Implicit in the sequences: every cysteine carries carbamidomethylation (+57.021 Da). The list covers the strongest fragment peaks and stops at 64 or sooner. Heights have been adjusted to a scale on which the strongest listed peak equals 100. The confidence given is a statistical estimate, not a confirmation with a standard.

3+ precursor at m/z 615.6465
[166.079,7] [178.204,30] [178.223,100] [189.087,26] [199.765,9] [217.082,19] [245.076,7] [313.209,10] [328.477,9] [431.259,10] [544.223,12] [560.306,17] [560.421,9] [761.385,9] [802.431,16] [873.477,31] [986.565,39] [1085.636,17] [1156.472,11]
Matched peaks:
431.259  y4
560.306  y5 +E
802.431  y6 +K[GG]
873.477  y7 +A
986.565  y8 +L
1085.636  y9 +V
217.082  b2 +DT
189.087  a2
245.076  int DE
Peptide: DTDEADLVLAK[GG]EANVK
Est. probability: 90%
Molecular formula: C77H129N21O31
Calculated mass: 1843.9163 Da
Precursor error: +0.7 ppm
Bonds covered: 7 of 15
Protein match: Chromobox protein homolog 5 (CBX5, P45973)
Location: 144-159
Protein's organism: Homo sapiens
Neutral mass: 1843.918 Da

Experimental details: Species of origin: Homo sapiens. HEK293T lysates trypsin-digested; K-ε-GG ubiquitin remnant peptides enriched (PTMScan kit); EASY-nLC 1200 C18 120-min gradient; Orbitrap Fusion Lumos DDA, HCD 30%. Digested with trypsin. Tandem mass spectra were obtained on Orbitrap Fusion Lumos by means of HCD fragmentation.